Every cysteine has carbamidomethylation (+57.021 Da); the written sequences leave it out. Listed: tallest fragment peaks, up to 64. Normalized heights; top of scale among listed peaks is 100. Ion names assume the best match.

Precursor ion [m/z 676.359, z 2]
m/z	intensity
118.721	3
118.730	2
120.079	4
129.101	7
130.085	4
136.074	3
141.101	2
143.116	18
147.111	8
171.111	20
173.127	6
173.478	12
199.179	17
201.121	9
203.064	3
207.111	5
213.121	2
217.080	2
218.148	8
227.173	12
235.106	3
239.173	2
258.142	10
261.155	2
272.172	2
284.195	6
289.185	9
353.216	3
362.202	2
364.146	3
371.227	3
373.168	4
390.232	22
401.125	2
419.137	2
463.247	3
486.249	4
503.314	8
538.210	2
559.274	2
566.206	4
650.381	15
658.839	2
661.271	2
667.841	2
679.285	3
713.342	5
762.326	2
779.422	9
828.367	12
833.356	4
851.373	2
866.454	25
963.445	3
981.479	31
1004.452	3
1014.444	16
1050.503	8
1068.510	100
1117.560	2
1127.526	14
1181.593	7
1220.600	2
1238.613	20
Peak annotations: 147.111 (y1+); 218.148 (y2+); 289.185 (y3+); 390.232 (y4+); 503.314 (y5+); 650.381 (y6+); 779.422 (y7+); 866.454 (y8+); 981.479 (y9+); 1068.510 (y10+); 1181.593 (y11+); 1238.613 (y12+); 171.111 (b2+); 284.195 (b3+); 371.227 (b4+); 486.249 (b5+); 129.101 (y1-H2O+); 130.085 (y1-NH3+); 201.121 (y2-NH3+); 1050.503 (y10-H2O+); 1220.600 (y12-H2O+); 353.216 (b4-H2O+); 143.116 (a2+); 667.841 (prec-NH3++); 203.064 (int SD); 217.080 (int SE); 258.142 (int GIS); 261.155 (int FL); 362.202 (int FLT); 364.146 (int SEF); 373.168 (int GISD); 419.137 (int SDSE); 120.079 (immonium F)
Rank 1: LGISDSEFLTAAK
Confidence: 0.99
Elemental formula: C60H98N14O21 | Explained intensity: 71% | Cleavages seen: 12 of 12 | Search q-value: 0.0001 | Protein's organism: Labeo rohita | Neutral mass: 1350.703 Da

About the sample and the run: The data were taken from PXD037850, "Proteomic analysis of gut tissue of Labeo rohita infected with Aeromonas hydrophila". The origin of the sample is Labeo rohita. The sample: material: intestine tissue; treatment: vehicle (PBS injection); time: 48 hours post infection. The protein sample was treated with trypsin for digestion. Instrument used: Orbitrap Fusion. Fragmentation used: HCD.